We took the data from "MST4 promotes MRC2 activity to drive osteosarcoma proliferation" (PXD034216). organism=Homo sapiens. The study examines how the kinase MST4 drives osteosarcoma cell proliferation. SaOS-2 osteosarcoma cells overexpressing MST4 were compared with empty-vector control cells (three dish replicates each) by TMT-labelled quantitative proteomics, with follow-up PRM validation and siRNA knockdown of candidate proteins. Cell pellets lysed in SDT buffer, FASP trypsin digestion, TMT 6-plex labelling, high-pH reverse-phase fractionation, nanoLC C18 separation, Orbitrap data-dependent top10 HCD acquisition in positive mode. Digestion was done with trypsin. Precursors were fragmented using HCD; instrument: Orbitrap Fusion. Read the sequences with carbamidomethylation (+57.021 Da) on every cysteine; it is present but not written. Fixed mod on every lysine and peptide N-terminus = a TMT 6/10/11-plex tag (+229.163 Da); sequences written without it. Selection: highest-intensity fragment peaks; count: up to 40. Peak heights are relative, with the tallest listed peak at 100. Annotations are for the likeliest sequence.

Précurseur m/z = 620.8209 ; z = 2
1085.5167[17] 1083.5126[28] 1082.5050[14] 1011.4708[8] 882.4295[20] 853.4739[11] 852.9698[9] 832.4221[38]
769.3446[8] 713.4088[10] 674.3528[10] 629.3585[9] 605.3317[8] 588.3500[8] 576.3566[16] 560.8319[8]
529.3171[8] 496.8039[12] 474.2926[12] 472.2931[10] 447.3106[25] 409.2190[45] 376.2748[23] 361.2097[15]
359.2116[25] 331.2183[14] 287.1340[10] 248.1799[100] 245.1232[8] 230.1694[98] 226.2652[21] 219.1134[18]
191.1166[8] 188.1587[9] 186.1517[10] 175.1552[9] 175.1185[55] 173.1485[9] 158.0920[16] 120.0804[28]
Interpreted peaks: 175.1185 [y1], 409.2190 [y3], 769.3446 [y7], 882.4295 [y8], 359.2116 [b1], 472.2931 [b2], 529.3171 [b3], 832.4221 [b6], 158.0920 [y1-NH3], 245.1232 [y2-NH3], 331.2183 [a1], 120.0804 [immonium F], 230.1694 [tag ion]
ID: EIGTSDFSR
P(correct): 0.99
Modified residues: only the fixed ones; Theoretical neutral mass: 1239.6298 Da; Error: -2.1 ppm; Bonds covered: 5 of 8; Source protein: G1/S-specific cyclin-E2 (CCNE2, O96020)